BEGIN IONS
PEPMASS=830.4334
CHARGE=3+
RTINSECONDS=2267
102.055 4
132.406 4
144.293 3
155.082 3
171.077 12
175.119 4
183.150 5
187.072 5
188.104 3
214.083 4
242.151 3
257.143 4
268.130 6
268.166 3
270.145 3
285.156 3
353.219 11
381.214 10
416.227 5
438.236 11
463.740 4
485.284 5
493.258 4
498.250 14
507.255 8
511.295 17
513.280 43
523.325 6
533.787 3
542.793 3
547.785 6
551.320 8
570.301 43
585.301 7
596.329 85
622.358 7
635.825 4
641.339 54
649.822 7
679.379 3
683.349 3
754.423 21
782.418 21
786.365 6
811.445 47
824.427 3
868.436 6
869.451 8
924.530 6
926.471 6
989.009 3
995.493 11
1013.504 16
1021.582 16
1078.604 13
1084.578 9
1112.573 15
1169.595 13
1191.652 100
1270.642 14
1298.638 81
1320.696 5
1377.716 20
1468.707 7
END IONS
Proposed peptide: GERGLP(+15.99)GVSGSVGEP(+15.99)GPLGIAGPP(+15.99)GAR - 0.70
Precursor neutral mass: 2488.278 Da
Peaks accounted for: imm(E) at 102.055, GP internal at 155.082, P(+15.99)G internal at 171.077, y1+ at 175.119, b2+ at 187.072, GIA internal at 242.151, b5++ at 257.143, P(+15.99)GP internal at 268.130, GPL internal at 268.166, P(+15.99)GV internal at 270.145, P(+15.99)GPL internal at 381.214, y4+ at 416.227, P(+15.99)GPLG internal at 438.236, b10++ at 463.740, a5+ at 485.284, b11-H2O++ at 498.250, b11++ at 507.255, y11++ at 511.295, b5+ at 513.280, b12-H2O++ at 547.785, P(+15.99)GPLGI internal at 551.320, y6+ at 570.301, b13++ at 585.301, y13++ at 596.329, y7+ at 641.339, b14++ at 649.822, b7+ at 683.349, y8+ at 754.423, b8+ at 782.418, y9+ at 811.445, precursor-H2O+++ at 824.427, b19++ at 868.436, b9+ at 869.451, y10+ at 924.530, b10+ at 926.471, b22++ at 989.009, b11-H2O+ at 995.493, b11+ at 1013.504, y11+ at 1021.582, y12+ at 1078.604, a12+ at 1084.578, b12+ at 1112.573, b13+ at 1169.595, y13+ at 1191.652, a14+ at 1270.642, b14+ at 1298.638, y14+ at 1320.696, y15+ at 1377.716, b16+ at 1468.707

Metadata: The sample: organism: Panthera leo; material: bone; setting: modern museum specimen; extract: ammonium bicarbonate extraction, trypsin digestion. Peptides were produced with trypsin as the protease. Tandem mass spectra were obtained on Orbitrap Exploris 480 by means of HCD fragmentation.